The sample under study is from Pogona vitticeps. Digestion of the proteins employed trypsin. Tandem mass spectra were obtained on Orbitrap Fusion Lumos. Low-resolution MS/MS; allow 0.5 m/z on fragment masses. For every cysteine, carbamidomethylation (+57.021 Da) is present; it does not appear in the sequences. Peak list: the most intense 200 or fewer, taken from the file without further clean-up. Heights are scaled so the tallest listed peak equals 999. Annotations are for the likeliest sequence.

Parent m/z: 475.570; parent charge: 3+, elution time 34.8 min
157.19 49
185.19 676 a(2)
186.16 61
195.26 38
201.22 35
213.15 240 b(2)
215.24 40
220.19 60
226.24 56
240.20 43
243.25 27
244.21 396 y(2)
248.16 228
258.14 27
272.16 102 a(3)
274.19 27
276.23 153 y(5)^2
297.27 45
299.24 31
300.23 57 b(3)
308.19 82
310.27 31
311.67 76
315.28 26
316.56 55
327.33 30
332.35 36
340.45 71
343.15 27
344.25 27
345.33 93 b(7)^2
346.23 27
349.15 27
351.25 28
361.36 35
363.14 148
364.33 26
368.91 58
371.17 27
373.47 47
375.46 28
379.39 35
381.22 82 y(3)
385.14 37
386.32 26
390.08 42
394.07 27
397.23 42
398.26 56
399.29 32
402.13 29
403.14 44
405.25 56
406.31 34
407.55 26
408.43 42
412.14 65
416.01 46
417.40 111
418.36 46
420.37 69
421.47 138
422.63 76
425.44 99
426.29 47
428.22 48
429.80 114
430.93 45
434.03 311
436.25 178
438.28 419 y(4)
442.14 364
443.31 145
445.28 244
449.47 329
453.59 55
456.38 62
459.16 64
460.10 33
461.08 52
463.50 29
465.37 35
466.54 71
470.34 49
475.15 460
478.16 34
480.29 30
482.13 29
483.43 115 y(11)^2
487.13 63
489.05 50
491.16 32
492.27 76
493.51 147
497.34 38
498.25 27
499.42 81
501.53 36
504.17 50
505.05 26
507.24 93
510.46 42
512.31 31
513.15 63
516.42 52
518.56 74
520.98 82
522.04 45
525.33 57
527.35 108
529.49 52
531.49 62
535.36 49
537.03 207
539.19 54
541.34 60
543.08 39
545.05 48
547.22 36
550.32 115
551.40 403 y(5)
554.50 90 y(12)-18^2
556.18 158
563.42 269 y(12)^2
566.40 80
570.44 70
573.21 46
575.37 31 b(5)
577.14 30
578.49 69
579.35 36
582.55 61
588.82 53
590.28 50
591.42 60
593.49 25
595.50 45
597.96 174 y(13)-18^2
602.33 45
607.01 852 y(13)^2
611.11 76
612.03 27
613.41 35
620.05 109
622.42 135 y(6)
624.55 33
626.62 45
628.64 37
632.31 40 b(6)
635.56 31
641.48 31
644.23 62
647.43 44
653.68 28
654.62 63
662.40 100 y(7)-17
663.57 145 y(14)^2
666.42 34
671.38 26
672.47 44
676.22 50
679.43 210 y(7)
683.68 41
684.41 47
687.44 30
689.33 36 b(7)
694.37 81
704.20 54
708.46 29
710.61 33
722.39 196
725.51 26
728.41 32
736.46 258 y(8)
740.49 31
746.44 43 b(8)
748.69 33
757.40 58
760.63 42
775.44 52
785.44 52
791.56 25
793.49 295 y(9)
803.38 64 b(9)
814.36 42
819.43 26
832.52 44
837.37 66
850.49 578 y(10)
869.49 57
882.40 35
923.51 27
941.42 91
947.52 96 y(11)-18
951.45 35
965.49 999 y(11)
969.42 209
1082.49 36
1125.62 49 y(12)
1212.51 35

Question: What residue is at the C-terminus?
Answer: That is lysine (K).

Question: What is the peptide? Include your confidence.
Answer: VISCDGGGGALGHPK
Confidence: very high, 99%
Other possibilities: none in contention

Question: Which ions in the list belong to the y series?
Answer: y2, y3, y4, y5, y6, y7, y8, y9, y10, y11, y12, y13 and y14.

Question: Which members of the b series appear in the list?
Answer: b2, b3, b5, b6, b7, b8 and b9.